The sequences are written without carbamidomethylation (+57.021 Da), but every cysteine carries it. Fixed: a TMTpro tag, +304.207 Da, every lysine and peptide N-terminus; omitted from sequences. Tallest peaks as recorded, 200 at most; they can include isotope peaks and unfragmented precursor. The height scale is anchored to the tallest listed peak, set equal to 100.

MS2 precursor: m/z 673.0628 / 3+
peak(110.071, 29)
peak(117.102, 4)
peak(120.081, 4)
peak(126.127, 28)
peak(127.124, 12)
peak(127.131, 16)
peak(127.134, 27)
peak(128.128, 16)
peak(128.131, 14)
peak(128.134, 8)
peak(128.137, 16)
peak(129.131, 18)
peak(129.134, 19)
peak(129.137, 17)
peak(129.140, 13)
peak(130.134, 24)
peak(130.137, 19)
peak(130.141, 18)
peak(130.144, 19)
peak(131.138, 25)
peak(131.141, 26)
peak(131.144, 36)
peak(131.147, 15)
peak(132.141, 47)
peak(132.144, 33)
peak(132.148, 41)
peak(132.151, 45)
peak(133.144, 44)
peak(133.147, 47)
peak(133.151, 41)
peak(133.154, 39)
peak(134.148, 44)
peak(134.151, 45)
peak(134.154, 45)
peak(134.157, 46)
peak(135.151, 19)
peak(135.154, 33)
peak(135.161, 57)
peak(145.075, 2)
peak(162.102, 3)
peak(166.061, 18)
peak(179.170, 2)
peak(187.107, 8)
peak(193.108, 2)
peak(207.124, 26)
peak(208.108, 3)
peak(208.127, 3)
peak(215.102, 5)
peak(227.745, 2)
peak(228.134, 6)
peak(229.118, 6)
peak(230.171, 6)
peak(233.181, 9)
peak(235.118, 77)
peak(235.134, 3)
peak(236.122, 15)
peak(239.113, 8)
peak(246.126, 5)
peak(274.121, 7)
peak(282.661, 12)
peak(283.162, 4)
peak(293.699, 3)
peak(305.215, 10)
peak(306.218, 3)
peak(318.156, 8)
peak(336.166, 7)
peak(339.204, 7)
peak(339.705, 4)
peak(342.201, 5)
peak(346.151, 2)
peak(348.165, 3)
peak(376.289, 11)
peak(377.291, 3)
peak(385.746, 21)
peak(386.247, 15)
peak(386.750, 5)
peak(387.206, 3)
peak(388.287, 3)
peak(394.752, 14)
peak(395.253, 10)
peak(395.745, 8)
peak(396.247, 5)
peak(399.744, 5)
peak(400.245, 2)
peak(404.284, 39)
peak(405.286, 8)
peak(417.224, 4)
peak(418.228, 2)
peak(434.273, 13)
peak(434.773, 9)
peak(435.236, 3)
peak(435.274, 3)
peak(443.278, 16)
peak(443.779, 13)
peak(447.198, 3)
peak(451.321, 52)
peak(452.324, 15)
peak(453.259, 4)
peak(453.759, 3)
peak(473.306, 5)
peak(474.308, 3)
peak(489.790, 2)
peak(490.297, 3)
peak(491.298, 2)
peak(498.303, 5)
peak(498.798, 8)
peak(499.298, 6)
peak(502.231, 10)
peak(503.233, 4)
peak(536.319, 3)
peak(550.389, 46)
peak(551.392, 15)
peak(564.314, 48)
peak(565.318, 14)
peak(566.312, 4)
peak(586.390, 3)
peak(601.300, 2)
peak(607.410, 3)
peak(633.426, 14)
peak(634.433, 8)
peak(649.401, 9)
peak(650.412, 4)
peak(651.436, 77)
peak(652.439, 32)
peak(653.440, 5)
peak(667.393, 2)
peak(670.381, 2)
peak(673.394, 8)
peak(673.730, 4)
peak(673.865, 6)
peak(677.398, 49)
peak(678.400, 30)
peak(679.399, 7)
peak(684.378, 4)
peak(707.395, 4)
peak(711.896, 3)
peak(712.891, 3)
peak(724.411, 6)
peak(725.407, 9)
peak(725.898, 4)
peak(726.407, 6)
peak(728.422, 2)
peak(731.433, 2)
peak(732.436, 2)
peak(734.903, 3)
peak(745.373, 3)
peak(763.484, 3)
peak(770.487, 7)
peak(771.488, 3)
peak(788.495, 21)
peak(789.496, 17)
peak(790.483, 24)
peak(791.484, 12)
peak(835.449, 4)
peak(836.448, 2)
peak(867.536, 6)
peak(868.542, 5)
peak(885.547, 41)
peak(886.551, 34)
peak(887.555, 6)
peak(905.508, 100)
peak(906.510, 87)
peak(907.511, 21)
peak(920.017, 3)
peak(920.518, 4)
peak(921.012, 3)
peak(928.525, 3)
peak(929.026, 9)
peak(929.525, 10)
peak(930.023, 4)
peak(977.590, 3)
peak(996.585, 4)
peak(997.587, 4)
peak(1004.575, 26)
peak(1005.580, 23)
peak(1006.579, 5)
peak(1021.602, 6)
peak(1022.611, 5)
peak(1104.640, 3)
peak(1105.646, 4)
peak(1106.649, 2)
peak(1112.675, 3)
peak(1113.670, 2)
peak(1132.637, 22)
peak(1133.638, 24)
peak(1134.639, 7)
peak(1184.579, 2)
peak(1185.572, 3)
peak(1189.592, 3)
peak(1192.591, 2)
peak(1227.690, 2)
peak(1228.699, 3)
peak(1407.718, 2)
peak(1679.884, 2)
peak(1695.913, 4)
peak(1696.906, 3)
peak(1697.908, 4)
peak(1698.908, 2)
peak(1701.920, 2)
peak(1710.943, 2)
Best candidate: VCLLDVQPHTVK, almost certain, 99%
PTMs: only the fixed ones | Mass error: -1.1 ppm | Backbone bonds with an ion: 11 of 11 | Species: Homo sapiens | Neutral mass: 2016.167 Da
Annotated peaks: 905.508 -> b5; 906.510 -> b5 isotope; 235.118 -> internal-PH; 651.436 -> y3; 135.161 -> reporter; 451.321 -> y1; 677.398 -> b3; 564.314 -> b2; 133.147 -> reporter; 132.141 -> reporter; 134.157 -> reporter; 550.389 -> y2; 134.154 -> reporter; 132.151 -> reporter; 134.151 -> reporter; 134.148 -> reporter; 133.144 -> reporter; 133.151 -> reporter; 132.148 -> reporter; 885.547 -> y5; 133.154 -> reporter; 404.284 -> b1; 131.144 -> reporter; 886.551 -> y5 isotope; 135.154 -> reporter; 132.144 -> reporter; 652.439 -> y3 isotope; 678.400 -> b3 isotope; 110.071 -> imm H; 126.127 -> reporter; 127.134 -> reporter; 1004.575 -> b6; 207.124 -> internal-PH-CO; 131.141 -> reporter; 131.138 -> reporter; 790.483 -> b4; 130.134 -> reporter; 1133.638 -> b7 isotope; 1005.580 -> b6 isotope; 1132.637 -> b7; 907.511 -> b5 2nd isotope; 385.746 -> y4-H2O++; 788.495 -> y4; 130.144 -> reporter; 135.151 -> reporter; 129.134 -> reporter; 130.137 -> reporter; 129.131 -> reporter; 130.141 -> reporter; 789.496 -> y4 isotope; 129.137 -> reporter; 128.128 -> reporter; 443.278 -> y5++; 127.131 -> reporter; 128.137 -> reporter; 386.247 -> y4-H2O++ isotope; 131.147 -> reporter; 551.392 -> y2 isotope; 236.122 -> internal-PH isotope; 452.324 -> y1 isotope; 394.752 -> y4++; 565.318 -> b2 isotope; 128.131 -> reporter; 633.426 -> y3-H2O; 129.140 -> reporter; 434.273 -> y5-H2O++; 443.779 -> y5++ isotope; 791.484 -> b4 isotope; 127.124 -> reporter; 376.289 -> a1; 395.253 -> y4++ isotope; 305.215 -> intact tag; 502.231 -> internal-CLLD; 434.773 -> y5-H2O++ isotope; 649.401 -> a3; 634.433 -> y3-H2O isotope; 239.113 -> internal-HT; 128.134 -> reporter; 187.107 -> internal-DV-CO; 318.156 -> internal-PHT-H2O; 498.798 -> y6-NH3++; 405.286 -> b1 isotope; 274.121 -> internal-CL; 679.399 -> b3 2nd isotope; 336.166 -> internal-PHT; 1134.639 -> b7 2nd isotope; 770.487 -> y4-H2O; 228.134 -> internal-VQ; 229.118 -> internal-LD; 867.536 -> y5-H2O; 499.298 -> y6-NH3++ isotope; 887.555 -> y5 2nd isotope; 1006.579 -> b6 2nd isotope; 498.303 -> y6-H2O++; 342.201 -> internal-LLD; 386.750 -> y4-H2O++ 2nd isotope; 868.542 -> y5-H2O isotope; 246.126 -> internal-CL-CO; 653.440 -> y3 2nd isotope; 215.102 -> internal-DV; 996.585 -> y6-NH3; 997.587 -> y6-NH3 isotope; 503.233 -> internal-CLLD isotope; 208.127 -> internal-PH-CO isotope; 771.488 -> y4-H2O isotope; 435.236 -> internal-PHTV; 1112.675 -> y7; 306.218 -> intact tag isotope; 536.319 -> a2; 435.274 -> y5-H2O++ 2nd isotope; 377.291 -> a1 isotope; 1104.640 -> a7; 387.206 -> internal-CLL; 667.393 -> precursor-NH3+++; 1113.670 -> y7 isotope

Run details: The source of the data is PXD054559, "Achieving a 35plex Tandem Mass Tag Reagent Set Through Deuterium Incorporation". The origin of the sample is Homo sapiens. Recorded for this sample: material: cells. Digestion of the proteins employed trypsin. Fragmentation: HCD.